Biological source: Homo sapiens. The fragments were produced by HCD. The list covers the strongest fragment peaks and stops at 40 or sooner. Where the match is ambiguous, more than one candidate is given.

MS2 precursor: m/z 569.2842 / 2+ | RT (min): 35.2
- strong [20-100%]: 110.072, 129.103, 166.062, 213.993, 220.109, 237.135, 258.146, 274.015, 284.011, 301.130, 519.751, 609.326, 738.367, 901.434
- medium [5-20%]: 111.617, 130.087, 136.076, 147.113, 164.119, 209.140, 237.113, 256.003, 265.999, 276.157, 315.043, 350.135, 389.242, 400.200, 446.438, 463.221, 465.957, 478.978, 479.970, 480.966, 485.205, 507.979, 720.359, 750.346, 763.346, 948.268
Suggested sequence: VHYEGYLEK - 0.99
Formula: C53H76N12O16
Mass error: +3.2 ppm
Matched intensity: 61%
Cleavages seen: 7 of 8
Source protein: Peptidyl-prolyl cis-trans isomerase FKBP14 (FKBP14, Q9NWM8)
Residues: 50-58
Organism: Homo sapiens
Measured neutral mass: 1136.554 Da
Interpreted peaks:
mz,ion
110.072,H immonium
129.103,y1-H2O
130.087,y1-NH3
136.076,Y immonium
147.113,y1
209.140,a2
237.135,b2
258.146,y2-H2O
276.157,y2
301.130,internal HY
350.135,internal YEG
389.242,y3
400.200,b3
463.221,internal EGYL
519.751,y8++
609.326,y5
720.359,y6-H2O
738.367,y6
901.434,y7